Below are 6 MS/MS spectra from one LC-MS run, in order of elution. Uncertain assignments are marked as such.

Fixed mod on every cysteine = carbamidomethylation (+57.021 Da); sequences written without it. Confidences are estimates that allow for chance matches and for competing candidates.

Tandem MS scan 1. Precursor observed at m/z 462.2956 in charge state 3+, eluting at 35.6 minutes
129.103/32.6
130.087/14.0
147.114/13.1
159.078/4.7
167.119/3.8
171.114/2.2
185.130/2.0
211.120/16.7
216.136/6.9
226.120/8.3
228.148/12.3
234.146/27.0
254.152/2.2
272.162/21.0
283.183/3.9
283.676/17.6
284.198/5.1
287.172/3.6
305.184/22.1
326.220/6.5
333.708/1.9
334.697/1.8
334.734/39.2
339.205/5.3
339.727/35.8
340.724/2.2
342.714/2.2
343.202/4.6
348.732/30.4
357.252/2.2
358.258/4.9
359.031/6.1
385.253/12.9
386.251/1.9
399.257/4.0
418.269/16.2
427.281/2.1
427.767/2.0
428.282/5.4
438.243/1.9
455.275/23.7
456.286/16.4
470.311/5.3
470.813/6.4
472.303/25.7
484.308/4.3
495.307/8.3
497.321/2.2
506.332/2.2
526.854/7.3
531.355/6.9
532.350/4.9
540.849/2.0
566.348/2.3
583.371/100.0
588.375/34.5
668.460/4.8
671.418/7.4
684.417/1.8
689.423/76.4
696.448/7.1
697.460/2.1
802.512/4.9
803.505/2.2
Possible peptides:
#1 ARLNKITGLLASK 99%
PTMs: none
Monoisotopic mass: 1383.8562 Da
Source protein: PHD finger protein 20-like protein 1 (PHF20L1, A8MW92)
Location: 276-288
Taxon: Homo sapiens
Identified fragments:
* 147.114 = y1
* 234.146 = y2
* 305.184 = y3
* 418.269 = y4
* 531.355 = y5
* 588.375 = y6
* 689.423 = y7
* 802.512 = y8
* 228.148 = b2
* 455.275 = b4
* 583.371 = b5
* 348.732 = b6++
* 399.257 = b7++
* 427.767 = b8++
* 484.308 = b9++
* 540.849 = b10++
* 129.103 = y1-H2O
* 130.087 = y1-NH3
* 216.136 = y2-H2O
* 287.172 = y3-H2O
* 671.418 = y7-H2O
* 211.120 = b2-NH3
* 566.348 = b5-NH3
* 283.183 = b5-H2O++
* 283.676 = b5-NH3++
* 339.727 = b6-H2O++
* 427.281 = a4
* 159.078 = int TG
* 171.114 = int GL
* 185.130 = int LA
* 254.152 = int ITG-H2O
* 272.162 = int ITG
* 284.198 = int GLL

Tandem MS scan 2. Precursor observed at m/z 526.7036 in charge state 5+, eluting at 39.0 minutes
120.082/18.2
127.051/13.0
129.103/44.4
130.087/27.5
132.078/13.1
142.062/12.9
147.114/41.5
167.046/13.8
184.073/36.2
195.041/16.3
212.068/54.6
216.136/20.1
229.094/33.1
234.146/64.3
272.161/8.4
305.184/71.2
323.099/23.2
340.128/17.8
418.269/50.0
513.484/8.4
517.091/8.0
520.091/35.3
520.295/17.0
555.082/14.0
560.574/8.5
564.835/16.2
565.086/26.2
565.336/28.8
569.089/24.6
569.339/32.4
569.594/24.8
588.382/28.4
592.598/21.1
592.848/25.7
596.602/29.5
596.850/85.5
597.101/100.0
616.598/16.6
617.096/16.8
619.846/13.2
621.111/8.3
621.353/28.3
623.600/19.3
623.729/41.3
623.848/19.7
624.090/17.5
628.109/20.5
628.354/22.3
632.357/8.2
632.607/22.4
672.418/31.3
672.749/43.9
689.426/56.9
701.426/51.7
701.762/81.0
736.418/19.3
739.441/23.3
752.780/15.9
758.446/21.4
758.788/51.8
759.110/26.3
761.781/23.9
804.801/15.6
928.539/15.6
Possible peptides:
#1 NNQGNSFQAKRARLNKITGLLASK 90%
PTMs: none
Monoisotopic mass: 2628.4572 Da
Source protein: PHD finger protein 20-like protein 1 (PHF20L1, A8MW92)
Location: 265-288
Taxon: Homo sapiens
Identified fragments:
* 147.114 = y1
* 234.146 = y2
* 305.184 = y3
* 418.269 = y4
* 689.426 = y7
* 672.418 = y18+++
* 701.426 = y19+++
* 739.441 = y20+++
* 758.446 = y21+++
* 229.094 = b2
* 129.103 = y1-H2O
* 130.087 = y1-NH3
* 216.136 = y2-H2O
* 212.068 = b2-NH3
* 340.128 = b3-NH3
* 272.161 = int ITG
* 120.082 = immonium F
* 672.749 = y18+++ isotope
* 701.762 = y19+++ isotope

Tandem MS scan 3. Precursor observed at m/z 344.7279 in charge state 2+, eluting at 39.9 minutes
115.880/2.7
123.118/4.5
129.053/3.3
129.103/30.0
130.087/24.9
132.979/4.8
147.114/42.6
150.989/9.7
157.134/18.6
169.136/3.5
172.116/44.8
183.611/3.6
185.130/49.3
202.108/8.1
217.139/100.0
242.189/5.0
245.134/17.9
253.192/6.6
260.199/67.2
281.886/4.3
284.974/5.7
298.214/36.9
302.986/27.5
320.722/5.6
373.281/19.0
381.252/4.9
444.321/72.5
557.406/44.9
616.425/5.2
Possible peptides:
#1 MLALLK 75%
#2 MLAILK 15%
#3 MIAILK 5%
The I/L forms fit the peaks equally well.
Identified fragments (best match):
* 147.114 = y1
* 260.199 = y2
* 373.281 = y3
* 444.321 = y4
* 557.406 = y5
* 245.134 = b2
* 129.103 = y1-H2O
* 130.087 = y1-NH3
* 242.189 = y2-H2O
* 217.139 = a2
* 157.134 = int LA-CO
* 185.130 = int LA
* 298.214 = int LAL

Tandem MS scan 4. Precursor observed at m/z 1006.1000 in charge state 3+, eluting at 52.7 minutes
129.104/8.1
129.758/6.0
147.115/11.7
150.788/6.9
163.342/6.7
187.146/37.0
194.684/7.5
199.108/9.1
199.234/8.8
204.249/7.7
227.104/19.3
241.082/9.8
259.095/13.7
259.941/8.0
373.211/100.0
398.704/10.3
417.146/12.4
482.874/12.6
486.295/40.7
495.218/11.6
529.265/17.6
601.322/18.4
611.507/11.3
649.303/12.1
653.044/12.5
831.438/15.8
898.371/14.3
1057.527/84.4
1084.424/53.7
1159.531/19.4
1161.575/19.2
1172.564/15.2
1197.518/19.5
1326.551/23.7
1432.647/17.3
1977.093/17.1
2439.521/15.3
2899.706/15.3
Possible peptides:
#1 AGPGADNGEEGEIEEEMEN(deam)PEMVDLPEK 90%
PTMs: deamidation on N19
Monoisotopic mass: 3015.2485 Da
Source protein: Metastasis-associated protein MTA1 (MTA1, Q13330)
Location: 71-98
Taxon: Homo sapiens
Identified fragments:
* 147.115 = y1
* 373.211 = y3
* 486.295 = y4
* 601.322 = y5
* 831.438 = y7
* 1057.527 = y9
* 529.265 = y9++
* 1172.564 = y10
* 1432.647 = y12
* 898.371 = b10
* 1084.424 = b12
* 1197.518 = b13
* 1326.551 = b14
* 129.104 = y1-H2O
* 199.108 = int PE-CO
* 227.104 = int PE
* 241.082 = int EE-H2O
* 259.095 = int EE

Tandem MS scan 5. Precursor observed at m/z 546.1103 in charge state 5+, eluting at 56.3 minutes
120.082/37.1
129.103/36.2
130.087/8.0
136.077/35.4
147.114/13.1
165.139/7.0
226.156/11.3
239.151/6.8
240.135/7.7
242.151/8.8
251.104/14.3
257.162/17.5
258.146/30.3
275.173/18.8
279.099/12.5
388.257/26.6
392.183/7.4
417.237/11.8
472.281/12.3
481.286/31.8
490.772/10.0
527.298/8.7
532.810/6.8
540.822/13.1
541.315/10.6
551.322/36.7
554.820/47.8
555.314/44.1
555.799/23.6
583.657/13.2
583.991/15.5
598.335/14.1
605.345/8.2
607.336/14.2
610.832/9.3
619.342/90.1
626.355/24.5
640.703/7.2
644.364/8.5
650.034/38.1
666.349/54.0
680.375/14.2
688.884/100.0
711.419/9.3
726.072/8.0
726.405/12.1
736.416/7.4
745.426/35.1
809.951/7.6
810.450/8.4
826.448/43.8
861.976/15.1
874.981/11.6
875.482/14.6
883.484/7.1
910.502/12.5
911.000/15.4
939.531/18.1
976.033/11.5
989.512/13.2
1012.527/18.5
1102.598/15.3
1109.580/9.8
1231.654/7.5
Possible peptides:
#1 KPPNRPGITFEIGARLEALDYLQK 99%
PTMs: none
Monoisotopic mass: 2725.4915 Da
Source protein: PHD finger protein 20-like protein 1 (PHF20L1, A8MW92)
Location: 4-27
Taxon: Homo sapiens
Identified fragments:
* 147.114 = y1
* 275.173 = y2
* 388.257 = y3
* 551.322 = y4
* 666.349 = y5
* 688.884 = y12++
* 745.426 = y13++
* 809.951 = y14++
* 883.484 = y15++
* 226.156 = b2
* 481.286 = b9++
* 554.820 = b10++
* 619.342 = b11++
* 626.355 = b17+++
* 650.034 = b18+++
* 726.072 = b20+++
* 129.103 = y1-H2O
* 130.087 = y1-NH3
* 257.162 = y2-H2O
* 258.146 = y2-NH3
* 680.375 = y12-NH3++
* 736.416 = y13-H2O++
* 472.281 = b9-H2O++
* 610.832 = b11-NH3++
* 242.151 = int LQ
* 251.104 = int DY-CO
* 279.099 = int DY
* 392.183 = int LDY
* 120.082 = immonium F
* 136.077 = immonium Y
* 726.405 = b20+++ isotope
* 810.450 = y14++ isotope

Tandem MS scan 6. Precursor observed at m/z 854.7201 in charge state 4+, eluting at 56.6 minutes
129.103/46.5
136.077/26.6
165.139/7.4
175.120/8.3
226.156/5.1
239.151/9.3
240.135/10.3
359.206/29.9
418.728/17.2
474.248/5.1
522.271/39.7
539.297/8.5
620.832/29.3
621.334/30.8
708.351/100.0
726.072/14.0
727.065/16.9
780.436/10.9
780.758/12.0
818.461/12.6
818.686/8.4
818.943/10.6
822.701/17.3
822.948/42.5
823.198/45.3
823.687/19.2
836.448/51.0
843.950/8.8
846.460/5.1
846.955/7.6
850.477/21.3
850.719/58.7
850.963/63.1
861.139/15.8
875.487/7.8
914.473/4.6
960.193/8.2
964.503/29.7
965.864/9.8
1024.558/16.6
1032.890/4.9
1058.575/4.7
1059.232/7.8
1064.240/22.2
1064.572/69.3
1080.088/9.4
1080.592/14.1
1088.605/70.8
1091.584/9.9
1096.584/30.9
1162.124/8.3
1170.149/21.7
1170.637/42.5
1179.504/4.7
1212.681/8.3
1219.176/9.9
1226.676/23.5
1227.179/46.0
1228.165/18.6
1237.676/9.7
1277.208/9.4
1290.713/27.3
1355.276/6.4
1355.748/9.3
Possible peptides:
#1 KPPNRPGITFEIGARLEALDYLQKWYPSR 90%
PTMs: none
Monoisotopic mass: 3414.8201 Da
Source protein: PHD finger protein 20-like protein 1 (PHF20L1, A8MW92)
Location: 4-32
Taxon: Homo sapiens
Identified fragments:
* 175.120 = y1
* 359.206 = y3
* 522.271 = y4
* 708.351 = y5
* 836.448 = y6
* 418.728 = y6++
* 964.503 = y7
* 539.297 = y8++
* 620.832 = y9++
* 727.065 = y18+++
* 1064.240 = y27+++
* 1096.584 = y28+++
* 226.156 = b2
* 1237.676 = b11
* 1088.605 = b20++
* 726.072 = b20+++
* 1170.149 = b21++
* 1226.676 = b22++
* 1290.713 = b23++
* 474.248 = y7-NH3++
* 1080.088 = b20-NH3++
* 136.077 = immonium Y
* 621.334 = y9++ isotope
* 1064.572 = y27+++ isotope
* 1080.592 = b20-NH3++ isotope
* 1227.179 = b22++ isotope

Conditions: The biological source of the sample is Homo sapiens. Proteolysis: trypsin. The technique used to fragment the peptides was HCD.